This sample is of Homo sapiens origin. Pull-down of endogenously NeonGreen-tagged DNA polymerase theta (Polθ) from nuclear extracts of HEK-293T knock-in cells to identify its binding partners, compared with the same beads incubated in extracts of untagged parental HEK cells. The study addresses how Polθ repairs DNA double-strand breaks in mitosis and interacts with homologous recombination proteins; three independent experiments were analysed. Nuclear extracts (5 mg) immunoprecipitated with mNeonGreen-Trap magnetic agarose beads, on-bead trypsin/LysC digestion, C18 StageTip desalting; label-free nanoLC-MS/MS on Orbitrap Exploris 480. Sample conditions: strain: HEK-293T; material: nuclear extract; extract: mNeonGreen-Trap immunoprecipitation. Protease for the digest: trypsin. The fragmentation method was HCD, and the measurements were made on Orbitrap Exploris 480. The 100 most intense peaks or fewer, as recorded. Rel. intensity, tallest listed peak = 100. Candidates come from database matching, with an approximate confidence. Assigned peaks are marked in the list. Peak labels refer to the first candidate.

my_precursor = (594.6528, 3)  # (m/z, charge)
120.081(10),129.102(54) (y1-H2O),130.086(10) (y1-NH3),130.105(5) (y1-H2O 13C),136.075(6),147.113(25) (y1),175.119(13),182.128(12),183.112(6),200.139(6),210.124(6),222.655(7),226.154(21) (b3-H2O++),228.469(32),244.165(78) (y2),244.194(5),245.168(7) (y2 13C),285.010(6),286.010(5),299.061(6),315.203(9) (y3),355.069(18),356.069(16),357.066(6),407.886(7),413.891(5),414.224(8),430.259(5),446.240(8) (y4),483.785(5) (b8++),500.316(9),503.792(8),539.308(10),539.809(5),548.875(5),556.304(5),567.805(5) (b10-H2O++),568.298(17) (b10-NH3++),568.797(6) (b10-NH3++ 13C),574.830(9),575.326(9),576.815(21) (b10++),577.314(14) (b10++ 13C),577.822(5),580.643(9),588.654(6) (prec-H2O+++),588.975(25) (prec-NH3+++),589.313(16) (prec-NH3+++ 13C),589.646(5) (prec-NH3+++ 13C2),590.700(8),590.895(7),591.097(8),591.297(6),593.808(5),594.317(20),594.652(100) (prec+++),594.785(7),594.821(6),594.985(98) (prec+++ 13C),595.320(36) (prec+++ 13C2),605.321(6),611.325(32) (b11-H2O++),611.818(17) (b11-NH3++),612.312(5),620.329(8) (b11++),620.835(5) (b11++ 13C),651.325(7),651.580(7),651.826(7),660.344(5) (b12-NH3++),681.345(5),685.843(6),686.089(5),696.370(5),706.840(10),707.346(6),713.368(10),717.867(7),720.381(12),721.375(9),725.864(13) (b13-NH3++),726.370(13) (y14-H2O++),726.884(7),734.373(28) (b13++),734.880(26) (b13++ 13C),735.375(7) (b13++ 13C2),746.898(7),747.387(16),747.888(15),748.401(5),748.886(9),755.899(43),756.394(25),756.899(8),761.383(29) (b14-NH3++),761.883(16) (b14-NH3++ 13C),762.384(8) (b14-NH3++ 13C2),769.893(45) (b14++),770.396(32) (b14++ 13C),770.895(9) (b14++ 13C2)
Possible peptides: {"RRRPSALEADSPMAPK": "90%"}
PTMs: none; Molecular formula: C74H128N26O23S; Monoisotopic mass: 1780.9366 Da; Precursor mass error: -0.0 ppm; Share of listed intensity explained: 60%; Bonds covered: 7 of 15; Organism: Homo sapiens; Observed mass: 1780.937 Da; Order not fixed by the main ion series: R1-E8, A9-D10